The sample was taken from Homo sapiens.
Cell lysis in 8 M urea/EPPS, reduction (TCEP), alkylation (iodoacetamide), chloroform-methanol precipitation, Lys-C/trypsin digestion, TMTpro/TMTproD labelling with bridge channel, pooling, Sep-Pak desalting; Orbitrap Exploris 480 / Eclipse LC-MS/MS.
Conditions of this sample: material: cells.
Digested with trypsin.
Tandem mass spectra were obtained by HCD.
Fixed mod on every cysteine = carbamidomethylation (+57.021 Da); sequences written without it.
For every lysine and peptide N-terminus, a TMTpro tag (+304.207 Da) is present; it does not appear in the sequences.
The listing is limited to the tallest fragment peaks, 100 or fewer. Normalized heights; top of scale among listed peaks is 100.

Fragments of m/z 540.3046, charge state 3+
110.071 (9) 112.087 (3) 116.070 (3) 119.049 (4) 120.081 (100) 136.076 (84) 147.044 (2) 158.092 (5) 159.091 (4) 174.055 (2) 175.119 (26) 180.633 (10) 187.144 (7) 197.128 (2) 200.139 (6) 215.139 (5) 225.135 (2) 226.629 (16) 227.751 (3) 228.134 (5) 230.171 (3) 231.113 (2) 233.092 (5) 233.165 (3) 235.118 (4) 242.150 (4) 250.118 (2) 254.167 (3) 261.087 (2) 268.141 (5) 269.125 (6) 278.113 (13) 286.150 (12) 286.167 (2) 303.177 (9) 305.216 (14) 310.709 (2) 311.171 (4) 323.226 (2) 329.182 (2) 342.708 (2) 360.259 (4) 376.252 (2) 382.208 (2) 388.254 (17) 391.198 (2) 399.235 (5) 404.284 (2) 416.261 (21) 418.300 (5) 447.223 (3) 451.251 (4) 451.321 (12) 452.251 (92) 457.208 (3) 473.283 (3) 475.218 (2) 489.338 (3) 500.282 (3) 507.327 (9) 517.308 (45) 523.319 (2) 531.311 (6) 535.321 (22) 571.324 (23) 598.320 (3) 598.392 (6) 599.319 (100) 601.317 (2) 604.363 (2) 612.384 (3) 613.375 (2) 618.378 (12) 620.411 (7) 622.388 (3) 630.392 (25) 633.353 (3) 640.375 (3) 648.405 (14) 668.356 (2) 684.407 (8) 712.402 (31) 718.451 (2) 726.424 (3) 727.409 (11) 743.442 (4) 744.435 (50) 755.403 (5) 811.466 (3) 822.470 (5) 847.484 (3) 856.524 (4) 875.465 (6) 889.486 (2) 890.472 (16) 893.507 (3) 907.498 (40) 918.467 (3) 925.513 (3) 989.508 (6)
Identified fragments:
ion	m/z
imm. R-NH3	112.087
imm. F	120.081
imm. Y	136.076
y(1)-NH3	158.092
y(1)	175.119
internal LT-CO	187.144
internal LT-H2O	197.128
internal NL-CO	200.139
internal LT	215.139
internal NL	228.134
internal LQ	242.150
internal YN-CO	250.118
internal YN	278.113
y(2)-NH3	286.150
y(2)	303.177
whole tag	305.216
internal NLT-H2O	311.171
internal NLT	329.182
internal LYN	391.198
y(3)-NH3	399.235
y(3)	416.261
b(1)	452.251
y(4)-NH3	500.282
y(4)	517.308
b(2)-CH4SO	535.321
a(2)	571.324
b(2)	599.319
y(5)-H2O	612.384
y(5)	630.392
b(3)-CH4SO	648.405
a(3)	684.407
b(3)	712.402
y(6)-H2O	726.424
y(6)-NH3	727.409
y(6)	744.435
b(4)-CH4SO	811.466
b(4)	875.465
y(7)-H2O	889.486
y(7)-NH3	890.472
y(7)	907.498
b(5)-CH4SO	925.513
b(5)	989.508
ID: M(+15.99)FLYNLTLQR, probability 0.99
Molecular formula: C68[13C]7H120N16[15N]2O19S; Matched intensity: 77%; Bonds covered: 9 of 9; Protein match: Splicing factor 3B subunit 3 (SF3B3, Q15393); Location: 1-10; Order not shown by the fragments: none